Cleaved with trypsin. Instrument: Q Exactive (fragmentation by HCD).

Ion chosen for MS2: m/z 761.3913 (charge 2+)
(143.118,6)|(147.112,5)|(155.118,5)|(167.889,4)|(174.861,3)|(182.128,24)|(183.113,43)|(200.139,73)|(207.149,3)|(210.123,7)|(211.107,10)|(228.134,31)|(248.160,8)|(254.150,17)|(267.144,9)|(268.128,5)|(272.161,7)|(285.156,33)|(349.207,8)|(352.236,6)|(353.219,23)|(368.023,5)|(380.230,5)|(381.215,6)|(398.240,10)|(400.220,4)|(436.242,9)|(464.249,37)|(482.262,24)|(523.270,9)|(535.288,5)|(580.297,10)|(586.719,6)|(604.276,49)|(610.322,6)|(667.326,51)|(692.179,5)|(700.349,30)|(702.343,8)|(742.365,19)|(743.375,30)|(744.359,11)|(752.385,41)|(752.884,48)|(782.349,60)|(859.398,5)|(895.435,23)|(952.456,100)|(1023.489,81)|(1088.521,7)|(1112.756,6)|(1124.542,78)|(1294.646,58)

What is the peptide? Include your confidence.
  QVGLTAGIDSGSSTTK 99%

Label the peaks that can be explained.
y1 = 147.112; a2 = 200.139; b2-H2O = 210.123; b2-NH3 = 211.107; b2 = 228.134; y2 = 248.160; internal-GLT-H2O = 254.150; b3-H2O = 267.144; b3-NH3 = 268.128; internal-GLT = 272.161; b3 = 285.156; y3 = 349.207; b4-H2O = 380.230; b4-NH3 = 381.215; b4 = 398.240; y4 = 436.242; b5-NH3 = 482.262; y5 = 523.270; y6 = 580.297; b7-NH3 = 610.322; y7 = 667.326; p-H2O 2+ = 752.385; p-NH3 2+ = 752.884; y8 = 782.349; y9 = 895.435; y10 = 952.456; y11 = 1023.489; y12 = 1124.542; y14 = 1294.646

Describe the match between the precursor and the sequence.
The theoretical m/z is 761.3914, which gives an error of -0.1 ppm.

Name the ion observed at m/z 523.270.
It is y5 at m/z 523.270: the last 5 residues (SSTTK), charge 1+.

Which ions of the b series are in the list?
b2, b3 and b4.